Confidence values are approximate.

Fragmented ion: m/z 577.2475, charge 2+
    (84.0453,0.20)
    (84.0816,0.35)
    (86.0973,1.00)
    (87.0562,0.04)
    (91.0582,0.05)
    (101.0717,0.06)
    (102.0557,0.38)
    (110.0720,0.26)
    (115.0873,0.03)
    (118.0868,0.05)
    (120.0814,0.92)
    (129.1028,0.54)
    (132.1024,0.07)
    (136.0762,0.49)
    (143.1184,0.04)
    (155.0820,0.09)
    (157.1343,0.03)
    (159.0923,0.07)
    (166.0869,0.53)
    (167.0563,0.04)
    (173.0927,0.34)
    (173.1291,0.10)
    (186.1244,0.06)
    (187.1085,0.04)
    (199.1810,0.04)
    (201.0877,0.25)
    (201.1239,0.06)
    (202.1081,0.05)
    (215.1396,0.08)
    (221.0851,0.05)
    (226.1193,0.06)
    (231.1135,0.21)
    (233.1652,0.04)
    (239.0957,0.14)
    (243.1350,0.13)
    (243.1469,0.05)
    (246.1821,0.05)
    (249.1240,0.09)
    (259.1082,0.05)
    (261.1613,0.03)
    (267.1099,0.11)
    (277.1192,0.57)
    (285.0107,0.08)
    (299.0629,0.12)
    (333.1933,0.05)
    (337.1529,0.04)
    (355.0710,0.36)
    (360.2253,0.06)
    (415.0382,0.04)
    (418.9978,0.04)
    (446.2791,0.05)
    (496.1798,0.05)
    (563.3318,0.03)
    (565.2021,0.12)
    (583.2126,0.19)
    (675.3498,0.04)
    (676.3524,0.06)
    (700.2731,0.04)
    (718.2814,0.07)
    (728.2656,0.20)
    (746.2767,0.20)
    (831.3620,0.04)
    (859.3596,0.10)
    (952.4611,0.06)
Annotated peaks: {"166.0869": "y1+ +F", "267.1099": "b2+ +HE", "496.1798": "b4+ +DN", "583.2126": "b5+ +S", "746.2767": "b6+ +Y", "859.3596": "b7+ +I", "277.1192": "y2-H2O+", "565.2021": "b5-H2O+", "728.2656": "b6-H2O+", "718.2814": "a6+", "831.3620": "a7+", "215.1396": "internal-IE-CO", "243.1350": "internal-IE", "84.0453": "immonium E-H2O", "86.0973": "immonium L/I", "87.0562": "immonium N", "102.0557": "immonium E", "110.0720": "immonium H", "120.0814": "immonium F", "136.0762": "immonium Y"}
Leading candidate: HEDNSYIEF
Assignment confidence: confident, 99%
Mods: none | Error: +7.0 ppm | Share of listed intensity explained: 58% | Cleavages seen: 6 of 8 | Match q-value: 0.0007 | From protein: Unconventional myosin-IXa (MYO9A, B2RTY4) | Residues: 632-640 | Protein's organism: Homo sapiens | Precursor neutral mass: 1152.480 Da | Residues the ladder does not order: H1-E2, D3-N4

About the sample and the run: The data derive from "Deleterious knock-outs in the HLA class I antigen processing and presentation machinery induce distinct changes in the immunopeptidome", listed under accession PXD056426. Biological source: Homo sapiens. Sample conditions: strain: HAP1; material: cultured cells; extract: HLA class I immunopeptides (W6/32 immunoprecipitation). Data were acquired on peptides that had not been treated with a protease. Acquisition details: instrument Q Exactive HF, fragmentation HCD.